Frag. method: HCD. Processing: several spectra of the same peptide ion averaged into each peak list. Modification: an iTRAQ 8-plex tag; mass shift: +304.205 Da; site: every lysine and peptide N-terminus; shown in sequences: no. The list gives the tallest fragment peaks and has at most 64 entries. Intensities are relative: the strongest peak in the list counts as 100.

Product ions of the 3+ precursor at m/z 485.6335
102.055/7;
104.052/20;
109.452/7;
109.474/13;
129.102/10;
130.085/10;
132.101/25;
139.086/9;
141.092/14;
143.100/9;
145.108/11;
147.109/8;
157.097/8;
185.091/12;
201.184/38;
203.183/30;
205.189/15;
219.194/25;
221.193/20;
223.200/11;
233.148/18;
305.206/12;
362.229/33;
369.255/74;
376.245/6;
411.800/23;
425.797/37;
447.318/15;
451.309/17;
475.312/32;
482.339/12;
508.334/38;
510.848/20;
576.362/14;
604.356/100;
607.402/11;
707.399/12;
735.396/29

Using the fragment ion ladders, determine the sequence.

The uncharged mass of the precursor at m/z 485.6335 (3+) is 1453.879 Da.

y fragments, read from the C-terminus, starting with one water and one proton (19.018):
y1 451.309: +432.291 = K(+304.21)
y2 508.334: +57.025 = G
y3 607.402: +99.068 = V
Subtract the last y ion from the whole peptide (MH+): 847.48 = a gap (residues unknown)

The b series goes from the N-terminus, and its starting value is a proton (1.007):
b1 362.229: +361.222 = G with the terminal +304.21
b2 475.312: +113.083 = L/I
b3 604.356: +129.044 = E
b4 735.396: +131.040 = M

The complement of y 607.402 lies 113.10 from b 735.396: L/I

This spectrum was matched to GLEMLVGK, which has a computed mass of 1453.879 Da. The masses do not tell L from I, so that choice is not read from the ladders.

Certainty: confident, 99%
Fragment ions: 102.055 imm E, 104.052 imm M, 305.206 whole tag, 362.229 b1, 447.318 a2, 451.309 y1, 475.312 b2, 508.334 y2, 576.362 a3, 604.356 b3, 607.402 y3, 707.399 a4, 735.396 b4